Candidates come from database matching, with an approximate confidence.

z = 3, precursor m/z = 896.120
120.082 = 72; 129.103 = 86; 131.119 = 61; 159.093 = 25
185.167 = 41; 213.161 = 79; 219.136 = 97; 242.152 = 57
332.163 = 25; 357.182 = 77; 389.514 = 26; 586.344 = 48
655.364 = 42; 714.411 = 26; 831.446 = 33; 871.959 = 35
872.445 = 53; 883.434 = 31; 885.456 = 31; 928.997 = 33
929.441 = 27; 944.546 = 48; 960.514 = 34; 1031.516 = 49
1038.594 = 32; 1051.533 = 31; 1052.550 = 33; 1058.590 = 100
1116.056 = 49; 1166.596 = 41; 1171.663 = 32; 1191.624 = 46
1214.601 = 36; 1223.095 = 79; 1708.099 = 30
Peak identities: 831.446 y7 | 1031.516 y9 | 871.959 y15^2 | 1051.533 y18^2 | 1116.056 y19^2 | 1223.095 y21^2 | 242.152 b2 | 357.182 b3 | 1214.601 y21-NH3^2 | 120.082 imm F
Call: LQDVEDMLSLINHFAEEGLM(+15.99)LPR
Confidence: good, 90%
Mods: oxidation on M20
Chemical formula: C117H188N30O38S2
Share of listed intensity explained: 31%
Bond coverage: 7 of 22

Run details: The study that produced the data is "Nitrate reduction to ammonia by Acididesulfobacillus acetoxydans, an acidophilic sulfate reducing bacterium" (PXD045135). Sample origin: Acididesulfobacillus acetoxydans. Sample details: strain: DSM 29876; material: cells; medium: anoxic basal medium with glycerol and yeast extract; time: mid-exponential phase; treatment: nitrate as electron acceptor (20 mM nitrate). The peptides come from proteins digested with trypsin. The mass spectrometer used was Orbitrap Exploris 480, with HCD as the fragmentation method.